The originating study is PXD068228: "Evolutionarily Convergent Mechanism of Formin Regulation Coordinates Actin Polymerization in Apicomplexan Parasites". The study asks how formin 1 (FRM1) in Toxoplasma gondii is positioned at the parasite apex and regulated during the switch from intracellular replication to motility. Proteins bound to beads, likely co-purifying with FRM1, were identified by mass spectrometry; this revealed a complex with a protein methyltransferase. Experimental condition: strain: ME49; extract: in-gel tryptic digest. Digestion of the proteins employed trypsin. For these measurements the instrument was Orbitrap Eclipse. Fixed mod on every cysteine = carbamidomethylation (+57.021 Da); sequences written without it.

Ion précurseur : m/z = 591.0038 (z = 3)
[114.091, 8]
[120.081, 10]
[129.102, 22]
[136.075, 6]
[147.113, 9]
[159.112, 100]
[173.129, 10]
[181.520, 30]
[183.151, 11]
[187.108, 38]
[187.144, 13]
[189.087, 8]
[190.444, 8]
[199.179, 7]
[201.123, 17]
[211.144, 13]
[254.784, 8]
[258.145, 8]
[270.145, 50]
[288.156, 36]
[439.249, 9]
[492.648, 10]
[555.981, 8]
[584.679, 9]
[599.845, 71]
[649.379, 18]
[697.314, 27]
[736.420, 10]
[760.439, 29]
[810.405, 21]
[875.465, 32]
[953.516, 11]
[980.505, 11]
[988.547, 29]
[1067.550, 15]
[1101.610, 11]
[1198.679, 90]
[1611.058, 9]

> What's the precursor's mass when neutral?
The value is 1769.990 Da, the product of (m/z − 1.00728) and 3.

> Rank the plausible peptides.
SVTSVVPLIDGQAQTKK
Est. probability: 99%

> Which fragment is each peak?
y(1) +K at 147.11, y(7) at 760.44, y(8) +D at 875.47, y(9) +I at 988.55, y(11) +PL at 1198.68, y(11)++ at 599.85, y(12)++ +V at 649.38, b(2) +SV at 187.11, b(3) +T at 288.16, y(1)-H2O at 129.10, b(3)-H2O at 270.15, a(2) at 159.11, int. VT-CO at 173.13, int. PL-CO at 183.15, int. TS at 189.09, int. VT at 201.12, int. PL at 211.14

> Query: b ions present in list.
b2 and b3.

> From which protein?
Peptidase S15, putative (TGME49_218540, S8EN43), residues 199 to 215.